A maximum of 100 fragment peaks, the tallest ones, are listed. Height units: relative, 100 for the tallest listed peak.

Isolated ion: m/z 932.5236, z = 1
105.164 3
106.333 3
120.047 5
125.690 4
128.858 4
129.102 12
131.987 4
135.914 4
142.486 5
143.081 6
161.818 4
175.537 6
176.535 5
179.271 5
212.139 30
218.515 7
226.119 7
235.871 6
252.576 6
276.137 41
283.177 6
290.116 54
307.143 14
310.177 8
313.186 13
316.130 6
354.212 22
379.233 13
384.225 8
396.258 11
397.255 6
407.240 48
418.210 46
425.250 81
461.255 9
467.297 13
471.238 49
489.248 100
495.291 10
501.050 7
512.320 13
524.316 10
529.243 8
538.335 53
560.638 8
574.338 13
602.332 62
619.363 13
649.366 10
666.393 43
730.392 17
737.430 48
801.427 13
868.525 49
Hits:
* AAM(ox)KALQAL (99%)
Elemental formula: C40H73N11O12S; Monoisotopic mass: 931.5161 Da; Precursor mass error: +0.3 ppm; Cleavages seen: 7 of 8; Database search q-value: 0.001; Source protein: Double-stranded RNA-binding protein Staufen homolog 2 (STAU2, Q9NUL3); Location: 171-179; Residues whose order the peaks leave open: none
What each peak is:
489.25 → b5
425.25 → b5-CH4SO
602.33 → b6
290.12 → b3
538.34 → b6-CH4SO
471.24 → b5-H2O
868.53 → parent-CH4SO
737.43 → b8-CH4SO
418.21 → b4
666.39 → b7-CH4SO
354.21 → b4-CH4SO
730.39 → b7
313.19 → y3-H2O
801.43 → b8
574.34 → a6
461.26 → a5
384.23 → int(ALQA)
226.12 → b3-CH4SO
143.08 → b2

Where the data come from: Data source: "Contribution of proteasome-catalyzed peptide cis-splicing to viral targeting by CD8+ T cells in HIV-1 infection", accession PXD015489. Organism of origin: Homo sapiens. The sample: strain: CD4.221 HLA-C*03:03 transfectant; material: B cell line cells; treatment: HIV-1 NL4-3 infection; extract: HLA class I-bound peptides (W6/32 immunoprecipitation). These peptides were analyzed without prior protease digestion. Data were collected on Orbitrap Fusion Lumos.